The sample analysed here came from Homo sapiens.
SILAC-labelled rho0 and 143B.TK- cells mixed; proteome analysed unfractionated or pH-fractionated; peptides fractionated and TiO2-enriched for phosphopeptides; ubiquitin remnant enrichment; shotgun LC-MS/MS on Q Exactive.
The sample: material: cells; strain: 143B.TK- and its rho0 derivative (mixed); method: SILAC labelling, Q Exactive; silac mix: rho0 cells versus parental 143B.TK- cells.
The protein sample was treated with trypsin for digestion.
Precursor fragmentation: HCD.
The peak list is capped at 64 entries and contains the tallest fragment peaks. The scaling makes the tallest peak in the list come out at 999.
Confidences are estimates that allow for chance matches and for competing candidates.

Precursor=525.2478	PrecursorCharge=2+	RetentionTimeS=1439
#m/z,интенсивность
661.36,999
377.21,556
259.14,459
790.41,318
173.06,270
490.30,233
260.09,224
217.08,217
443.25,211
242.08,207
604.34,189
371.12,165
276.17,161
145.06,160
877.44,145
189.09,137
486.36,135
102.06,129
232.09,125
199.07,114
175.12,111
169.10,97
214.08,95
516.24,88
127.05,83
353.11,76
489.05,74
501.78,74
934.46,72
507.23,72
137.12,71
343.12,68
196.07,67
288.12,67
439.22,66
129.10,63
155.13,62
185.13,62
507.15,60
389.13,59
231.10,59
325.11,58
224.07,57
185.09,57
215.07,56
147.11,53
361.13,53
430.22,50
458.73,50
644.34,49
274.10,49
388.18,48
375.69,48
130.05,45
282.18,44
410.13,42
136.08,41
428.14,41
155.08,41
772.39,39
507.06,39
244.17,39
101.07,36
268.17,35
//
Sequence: N(deam)GSEGNITTR
How sure: 99%
PTMs: deamidation on N1
Molecular formula: C40H68N14O19
Monoisotopic mass: 1048.4785 Da
Mass error: +2.4 ppm
Share of listed intensity explained: 71%
Taxon: Homo sapiens
Measured neutral mass: 1048.481 Da
Order not fixed by the main ion series: none
Explained peaks:
y1	175.12
y2	276.17
y3	377.21
y4	490.30
y5	604.34
y6	661.36
y7	790.41
y8	877.44
y8++	439.22
y9	934.46
b2	173.06
b3	260.09
b4	389.13
y2-NH3	259.14
y6-NH3	644.34
y7-H2O	772.39
y8-H2O++	430.22
y9-H2O++	458.73
b3-H2O	242.08
b4-H2O	371.12
b5-H2O	428.14
a2	145.06
a3	232.09
a4	361.13
parent-H2O++	516.24
int. SE-CO	189.09
int. SE-H2O	199.07
int. SE	217.08
int. GSE	274.10
imm E	102.06